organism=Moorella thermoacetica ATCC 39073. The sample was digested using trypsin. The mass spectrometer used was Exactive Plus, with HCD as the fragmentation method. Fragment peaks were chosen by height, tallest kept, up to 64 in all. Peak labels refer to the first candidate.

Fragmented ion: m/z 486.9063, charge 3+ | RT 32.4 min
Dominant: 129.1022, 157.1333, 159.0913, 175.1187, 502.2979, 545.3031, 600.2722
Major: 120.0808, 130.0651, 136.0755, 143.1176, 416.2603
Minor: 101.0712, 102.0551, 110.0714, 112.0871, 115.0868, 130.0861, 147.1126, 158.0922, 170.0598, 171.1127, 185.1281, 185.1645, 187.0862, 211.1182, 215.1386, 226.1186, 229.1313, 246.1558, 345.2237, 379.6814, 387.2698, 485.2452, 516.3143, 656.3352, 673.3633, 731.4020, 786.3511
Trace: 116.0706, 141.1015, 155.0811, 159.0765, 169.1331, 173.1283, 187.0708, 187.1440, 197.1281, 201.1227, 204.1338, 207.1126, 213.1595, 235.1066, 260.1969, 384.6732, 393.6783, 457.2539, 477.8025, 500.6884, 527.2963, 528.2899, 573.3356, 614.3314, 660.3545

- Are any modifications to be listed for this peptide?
  No.

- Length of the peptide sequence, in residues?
  Residue count: 12.

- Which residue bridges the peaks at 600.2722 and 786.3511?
  A difference of 186.0789 is observed; it matches tryptophan (W), residue mass 186.0793.

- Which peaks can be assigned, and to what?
  175.1187 (y1), 600.2722 (b5), 159.0913 (W immonium), 545.3031 (y5), 416.2603 (y4), 656.3352 (y6-NH3), 102.0551 (E immonium), 246.1558 (y2), 345.2237 (y3), 101.0712 (Q immonium), 786.3511 (b6), 673.3633 (y6), 158.0922 (y1-NH3), 229.1313 (y2-NH3), 485.2452 (b4), 211.1182 (b2-NH3), 112.0871 (R-NH3 immonium), 527.2963 (y5-H2O), 393.6783 (b6^2), 384.6732 (b6-H2O^2), 457.2539 (a4)

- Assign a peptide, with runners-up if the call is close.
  {"ARQEDWQEAVAR": "almost certain, 99%"}

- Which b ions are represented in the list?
  b4, b5 and b6.

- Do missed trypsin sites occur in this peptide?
  Missed after R2; count 1.

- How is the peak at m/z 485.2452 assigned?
  The signal at m/z 485.2452 is annotated b4: the first 4 residues (ARQE), charge 1+.